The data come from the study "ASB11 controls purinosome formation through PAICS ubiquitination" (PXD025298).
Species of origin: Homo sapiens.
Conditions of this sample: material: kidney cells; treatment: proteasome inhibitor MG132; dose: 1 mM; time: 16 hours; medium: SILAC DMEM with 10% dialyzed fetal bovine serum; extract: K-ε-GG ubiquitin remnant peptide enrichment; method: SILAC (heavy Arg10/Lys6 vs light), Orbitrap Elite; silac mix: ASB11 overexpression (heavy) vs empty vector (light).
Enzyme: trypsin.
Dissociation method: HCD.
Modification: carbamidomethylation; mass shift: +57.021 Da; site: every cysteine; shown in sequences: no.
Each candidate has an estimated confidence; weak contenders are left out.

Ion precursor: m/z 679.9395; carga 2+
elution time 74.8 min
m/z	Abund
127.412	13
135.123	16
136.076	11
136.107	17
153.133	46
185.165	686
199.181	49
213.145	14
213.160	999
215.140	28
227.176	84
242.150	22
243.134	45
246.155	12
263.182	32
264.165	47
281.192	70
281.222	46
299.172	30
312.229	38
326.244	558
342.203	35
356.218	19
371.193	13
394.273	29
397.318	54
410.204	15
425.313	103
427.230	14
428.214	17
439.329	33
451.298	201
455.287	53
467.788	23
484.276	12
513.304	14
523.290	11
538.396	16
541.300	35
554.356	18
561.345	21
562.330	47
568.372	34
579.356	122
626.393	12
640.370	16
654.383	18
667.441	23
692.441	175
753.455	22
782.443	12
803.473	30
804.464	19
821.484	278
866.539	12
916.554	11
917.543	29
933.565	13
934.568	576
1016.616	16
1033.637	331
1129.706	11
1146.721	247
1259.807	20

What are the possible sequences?
#1 VLLVLELQGLQK[+6.0201] (confidence 99%)

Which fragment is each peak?
135.12,y1-H2O
136.11,y1-NH3
153.13,y1
185.17,a2
199.18,int(LL-CO)
213.16,b2
215.14,int(LE-CO)
227.18,int(LL)
242.15,int(LQ)
243.13,int(LE)
263.18,y2-H2O
264.17,y2-NH3
281.19,y2
299.17,int(LQG)
326.24,b3
342.20,int(VLE)
356.22,int(LEL)
371.19,int(ELQ)
394.27,y3
397.32,a4
425.31,b4
427.23,int(QGLQ)
428.21,int(ELQG)
439.33,int(LLVL)
451.30,y4
455.29,int(LVLE)
467.79,y8++
484.28,int(LELQ)
538.40,b5
562.33,y5-NH3
579.36,y5
667.44,b6
692.44,y6
803.47,y7-H2O
804.46,y7-NH3
821.48,y7
916.55,y8-H2O
917.54,y8-NH3
934.57,y8
1016.62,y9-NH3
1033.64,y9
1146.72,y10
1259.81,y11